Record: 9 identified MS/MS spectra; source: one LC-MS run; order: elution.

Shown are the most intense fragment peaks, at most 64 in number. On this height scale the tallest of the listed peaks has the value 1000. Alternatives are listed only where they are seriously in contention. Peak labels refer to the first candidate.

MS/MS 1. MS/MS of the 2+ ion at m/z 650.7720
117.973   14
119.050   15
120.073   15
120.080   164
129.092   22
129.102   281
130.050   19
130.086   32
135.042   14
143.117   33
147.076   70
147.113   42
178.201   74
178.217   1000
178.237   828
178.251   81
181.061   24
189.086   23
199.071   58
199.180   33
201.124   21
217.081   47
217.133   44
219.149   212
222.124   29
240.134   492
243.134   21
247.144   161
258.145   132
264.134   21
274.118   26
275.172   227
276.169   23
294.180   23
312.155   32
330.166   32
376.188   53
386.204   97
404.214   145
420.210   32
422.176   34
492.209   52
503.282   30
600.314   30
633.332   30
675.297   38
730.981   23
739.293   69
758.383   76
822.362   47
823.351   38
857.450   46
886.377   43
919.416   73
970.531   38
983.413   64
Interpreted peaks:
147.11: y1
420.21: y4
739.29: y7
983.41: y9
492.21: y9(2+)
217.08: b2
129.10: y1-H2O
130.09: y1-NH3
258.15: y2-H2O
675.30: y7-CH4SO
822.36: y8-CH4SO
919.42: y9-CH4SO
199.07: b2-H2O
189.09: a2
120.08: Imm-F
Best hit: ESTPFGM[+15.9949]DSGEK (very likely, 90%)
Elemental formula: C53H81N13O23S
Theoretical neutral mass: 1299.5289 Da
Precursor mass error: +0.4 ppm
Bond coverage: 5 of 11
Order not fixed by the main ion series: E1-S2, P4-F5, G6-D8, S9-E11

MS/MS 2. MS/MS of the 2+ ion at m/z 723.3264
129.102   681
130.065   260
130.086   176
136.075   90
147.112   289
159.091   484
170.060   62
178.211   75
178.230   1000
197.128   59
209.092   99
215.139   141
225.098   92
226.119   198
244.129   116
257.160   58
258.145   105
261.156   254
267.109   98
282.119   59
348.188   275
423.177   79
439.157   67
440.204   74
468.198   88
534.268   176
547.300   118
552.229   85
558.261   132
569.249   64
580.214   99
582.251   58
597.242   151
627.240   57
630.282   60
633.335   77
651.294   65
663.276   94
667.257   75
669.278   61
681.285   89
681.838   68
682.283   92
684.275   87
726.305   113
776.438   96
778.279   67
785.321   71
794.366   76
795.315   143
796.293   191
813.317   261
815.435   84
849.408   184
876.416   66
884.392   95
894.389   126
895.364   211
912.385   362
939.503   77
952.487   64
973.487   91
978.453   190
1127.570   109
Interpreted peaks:
147.11: y1
261.16: y2
348.19: y3
534.27: y4
633.34: y5
849.41: y7
978.45: y8
558.26: y9(2+)
630.28: y11(2+)
468.20: b4
597.24: b5
684.28: b6
813.32: b7
912.39: b8
129.10: y1-H2O
130.09: y1-NH3
244.13: y2-NH3
440.20: a4
569.25: a5
785.32: a7
884.39: a8
282.12: GSH internal
159.09: Imm-W
Best hit: WGSHESEVWSNK (near certain, 99%)
Elemental formula: C64H88N18O21
Theoretical neutral mass: 1444.6371 Da
Precursor mass error: +0.8 ppm
Bond coverage: 10 of 11
Order not fixed by the main ion series: G2-S3

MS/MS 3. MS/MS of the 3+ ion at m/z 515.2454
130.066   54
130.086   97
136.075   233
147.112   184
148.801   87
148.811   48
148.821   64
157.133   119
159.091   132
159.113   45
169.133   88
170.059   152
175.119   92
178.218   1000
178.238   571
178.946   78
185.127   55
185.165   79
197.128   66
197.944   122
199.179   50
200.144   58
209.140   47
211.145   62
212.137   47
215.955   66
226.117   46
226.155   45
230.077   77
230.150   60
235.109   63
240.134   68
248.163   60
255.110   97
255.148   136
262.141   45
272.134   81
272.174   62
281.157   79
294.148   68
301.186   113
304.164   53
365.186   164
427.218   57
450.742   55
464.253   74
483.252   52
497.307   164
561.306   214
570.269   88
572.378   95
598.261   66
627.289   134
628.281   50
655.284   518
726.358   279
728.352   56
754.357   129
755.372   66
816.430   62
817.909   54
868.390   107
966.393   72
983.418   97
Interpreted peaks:
147.11: y1
294.15: y2
365.19: y3
464.25: y4
561.31: y5
281.16: y5(2+)
272.13: b2
598.26: b4
655.28: b5
754.36: b6
868.39: b7
983.42: b8
130.09: y1-NH3
230.15: y2-CH4SO
301.19: y3-CH4SO
497.31: y5-CH4SO
628.28: y11-NH3(2+)
255.11: b2-NH3
966.39: b8-NH3
570.27: a4
627.29: a5
726.36: a6
136.08: Imm-Y
Best hit: DRYYGVNDPVAM[+15.9949]K (near certain, 99%)
Elemental formula: C67H102N18O22S
Theoretical neutral mass: 1542.7137 Da
Precursor mass error: +0.4 ppm
Bond coverage: 10 of 12
Order not fixed by the main ion series: D1-R2

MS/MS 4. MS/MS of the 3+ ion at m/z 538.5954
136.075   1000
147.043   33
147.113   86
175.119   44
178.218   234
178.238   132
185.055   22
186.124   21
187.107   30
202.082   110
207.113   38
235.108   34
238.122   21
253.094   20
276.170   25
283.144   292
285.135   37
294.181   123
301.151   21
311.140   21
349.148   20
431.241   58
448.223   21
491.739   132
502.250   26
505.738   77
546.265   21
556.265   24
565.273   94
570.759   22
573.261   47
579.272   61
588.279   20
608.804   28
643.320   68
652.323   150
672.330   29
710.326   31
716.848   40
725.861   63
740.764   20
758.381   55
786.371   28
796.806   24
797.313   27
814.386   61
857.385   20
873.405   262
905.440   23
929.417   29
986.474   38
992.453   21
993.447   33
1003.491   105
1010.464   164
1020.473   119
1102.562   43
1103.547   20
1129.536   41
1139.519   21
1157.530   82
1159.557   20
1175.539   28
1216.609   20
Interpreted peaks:
147.11: y1
294.18: y2
431.24: y3
546.27: y4
1003.49: y8
502.25: y8(2+)
1102.56: y9
1216.61: y10
608.80: y10(2+)
652.32: y11(2+)
725.86: y12(2+)
311.14: b2
276.17: y2-H2O
986.47: y8-NH3
643.32: y11-H2O(2+)
716.85: y12-H2O(2+)
283.14: a2
187.11: VS internal
202.08: SN internal
207.11: FS-CO internal
235.11: FS internal
253.09: DH internal
285.14: HF internal
301.15: SNV internal
349.15: FSN internal
136.08: Imm-Y
Best hit: YFSNVSVRDDHFK (near certain, 99%)
Elemental formula: C73H104N20O22
Theoretical neutral mass: 1612.7634 Da
Precursor mass error: +0.6 ppm
Bond coverage: 9 of 12
Order not fixed by the main ion series: S6-D9

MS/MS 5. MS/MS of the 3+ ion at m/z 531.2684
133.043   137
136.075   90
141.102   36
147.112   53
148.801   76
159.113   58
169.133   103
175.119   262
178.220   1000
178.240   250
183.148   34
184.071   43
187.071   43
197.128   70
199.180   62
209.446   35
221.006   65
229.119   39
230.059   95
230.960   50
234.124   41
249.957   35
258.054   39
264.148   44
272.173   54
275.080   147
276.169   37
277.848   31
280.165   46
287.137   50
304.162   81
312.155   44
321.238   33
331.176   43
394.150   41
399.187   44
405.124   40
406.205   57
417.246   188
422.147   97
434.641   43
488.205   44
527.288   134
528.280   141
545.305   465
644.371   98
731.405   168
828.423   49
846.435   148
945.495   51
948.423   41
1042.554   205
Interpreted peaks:
175.12: y1
304.16: y2
417.25: y3
545.31: y4
644.37: y5
731.41: y6
846.44: y7
945.50: y8
1042.55: y9
275.08: b2
422.15: b3
948.42: b8
287.14: y2-NH3
527.29: y4-H2O
528.28: y4-NH3
264.15: y4-H2O(2+)
828.42: y7-H2O
258.05: b2-NH3
405.12: b3-NH3
133.04: a1
394.15: a3
169.13: PV-CO internal
197.13: PV internal
276.17: FK internal
312.16: PVD internal
399.19: PVDS internal
Best hit: C[+57.0215]NFKPVDSVQIER (near certain, 99%)
Elemental formula: C68H110N20O22S
Theoretical neutral mass: 1590.7824 Da
Precursor mass error: +0.6 ppm
Bond coverage: 11 of 12
Order not fixed by the main ion series: C1-N2

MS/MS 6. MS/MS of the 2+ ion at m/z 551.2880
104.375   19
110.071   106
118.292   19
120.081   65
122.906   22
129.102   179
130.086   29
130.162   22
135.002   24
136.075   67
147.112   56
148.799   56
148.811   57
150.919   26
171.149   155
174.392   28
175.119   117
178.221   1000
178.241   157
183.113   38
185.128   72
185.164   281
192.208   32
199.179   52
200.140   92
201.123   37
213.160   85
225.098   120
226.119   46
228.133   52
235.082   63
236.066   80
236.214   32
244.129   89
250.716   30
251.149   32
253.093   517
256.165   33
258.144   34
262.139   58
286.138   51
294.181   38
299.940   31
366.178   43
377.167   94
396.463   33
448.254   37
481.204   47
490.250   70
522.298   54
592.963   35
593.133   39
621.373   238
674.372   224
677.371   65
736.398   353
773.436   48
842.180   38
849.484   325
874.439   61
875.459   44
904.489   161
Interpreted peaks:
175.12: y1
522.30: y4
621.37: y5
736.40: y6
849.48: y7
253.09: b2
366.18: b3
481.20: b4
235.08: b2-H2O
225.10: a2
286.14: DVA internal
110.07: Imm-H
136.08: Imm-Y
Best hit: DHIDVAYLR (near certain, 99%)
Elemental formula: C49H76N14O15
Theoretical neutral mass: 1100.5615 Da
Precursor mass error: -0.0 ppm
Bond coverage: 5 of 8
Order not fixed by the main ion series: D1-H2, A6-L8

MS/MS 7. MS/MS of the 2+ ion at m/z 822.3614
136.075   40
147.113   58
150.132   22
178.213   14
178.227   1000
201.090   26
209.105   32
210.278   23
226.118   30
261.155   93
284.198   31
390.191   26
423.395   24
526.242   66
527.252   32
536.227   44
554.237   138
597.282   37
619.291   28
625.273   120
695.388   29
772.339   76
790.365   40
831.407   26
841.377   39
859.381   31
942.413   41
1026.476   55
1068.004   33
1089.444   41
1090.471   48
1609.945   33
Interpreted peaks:
147.11: y1
261.16: y2
390.19: y3
1090.47: y9
554.24: b5
625.27: b6
772.34: b7
859.38: b8
536.23: b5-H2O
841.38: b8-H2O
942.41: b9-CH4SO
1089.44: b10-H2O
526.24: a5
597.28: a6
790.37: parent-CH4SO(2+)
Best hit: [-17.0265]-QGFTHAFSM[+15.9949]TFENK (near certain, 99%)
Elemental formula: C74H102N18O23S
Theoretical neutral mass: 1642.7086 Da
Precursor mass error: -0.2 ppm
Bond coverage: 7 of 13
Order not fixed by the main ion series: Q1-H5, M9-F11

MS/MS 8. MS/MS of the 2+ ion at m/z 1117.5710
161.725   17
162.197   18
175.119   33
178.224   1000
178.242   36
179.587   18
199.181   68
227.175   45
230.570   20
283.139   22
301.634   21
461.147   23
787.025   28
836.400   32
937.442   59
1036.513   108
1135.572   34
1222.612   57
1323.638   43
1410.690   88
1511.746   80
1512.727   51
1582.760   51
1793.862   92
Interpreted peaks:
175.12: y1
836.40: y7
937.44: y8
1036.51: y9
1135.57: y10
1222.61: y11
1323.64: y12
1410.69: y13
1511.75: y14
1582.76: y15
1793.86: y17
227.18: b2
199.18: a2
283.14: PNA internal
Best hit: LIVDPNATSTSVVTSQTMVDR (near certain, 99%)
Elemental formula: C93H160N26O35S
Theoretical neutral mass: 2233.1260 Da
Precursor mass error: +0.6 ppm
Bond coverage: 12 of 20
Order not fixed by the main ion series: V3-D4, P5-N6, S15-D20

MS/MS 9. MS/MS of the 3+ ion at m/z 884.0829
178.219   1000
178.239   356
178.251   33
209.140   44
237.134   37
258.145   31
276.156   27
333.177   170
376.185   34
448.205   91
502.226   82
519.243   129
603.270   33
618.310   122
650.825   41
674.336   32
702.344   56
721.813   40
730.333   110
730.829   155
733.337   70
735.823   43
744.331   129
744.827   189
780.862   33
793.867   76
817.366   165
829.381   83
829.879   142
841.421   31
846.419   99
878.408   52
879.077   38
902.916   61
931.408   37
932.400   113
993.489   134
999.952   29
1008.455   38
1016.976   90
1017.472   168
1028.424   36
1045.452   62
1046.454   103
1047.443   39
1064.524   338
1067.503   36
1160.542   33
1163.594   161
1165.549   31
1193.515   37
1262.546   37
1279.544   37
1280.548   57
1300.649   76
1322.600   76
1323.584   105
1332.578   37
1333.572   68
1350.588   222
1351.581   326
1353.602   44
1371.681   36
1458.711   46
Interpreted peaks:
276.16: y2
333.18: y3
448.21: y4
519.24: y5
618.31: y6
733.34: y7
846.42: y8
993.49: y9
1064.52: y10
1163.59: y11
1300.65: y12
650.83: y12(2+)
1371.68: y13
1458.71: y14
502.23: b4
603.27: b5
702.34: b6
817.37: b7
931.41: b8
1045.45: b9
1279.54: b11
1350.59: b12
744.33: b13(2+)
793.87: b14(2+)
829.38: b15(2+)
902.92: b16(2+)
1016.98: b18(2+)
258.15: y2-H2O
1028.42: b9-NH3
1262.55: b11-NH3
1332.58: b12-H2O
1333.57: b12-NH3
735.82: b13-NH3(2+)
1008.46: b18-NH3(2+)
1322.60: a12
878.41: parent-NH3(3+)
209.14: HV-CO internal
237.13: HV internal
376.19: FLD internal
744.83: b13(2+) 13C
829.88: b15(2+) 13C
1017.47: b18(2+) 13C
1280.55: b11 13C
1351.58: b12 13C
Best hit: ERTDTVDNNFSAHVAFLDVADGEK (near certain, 98%)
Elemental formula: C113H172N32O42
Theoretical neutral mass: 2649.2307 Da
Precursor mass error: -1.4 ppm
Bond coverage: 19 of 23
Order not fixed by the main ion series: E1-D4, E23-K24

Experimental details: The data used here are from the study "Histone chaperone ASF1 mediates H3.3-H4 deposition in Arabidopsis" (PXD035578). Sample origin: Arabidopsis thaliana. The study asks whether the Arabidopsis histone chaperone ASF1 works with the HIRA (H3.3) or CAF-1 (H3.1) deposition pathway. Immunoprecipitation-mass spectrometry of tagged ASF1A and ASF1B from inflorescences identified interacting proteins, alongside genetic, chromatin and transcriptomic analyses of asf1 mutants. Experimental condition: strain: Col-0; method: IP-MS, 140 min gradient, Orbitrap. The protein sample was treated with trypsin for digestion. MS2 fragmentation method: HCD.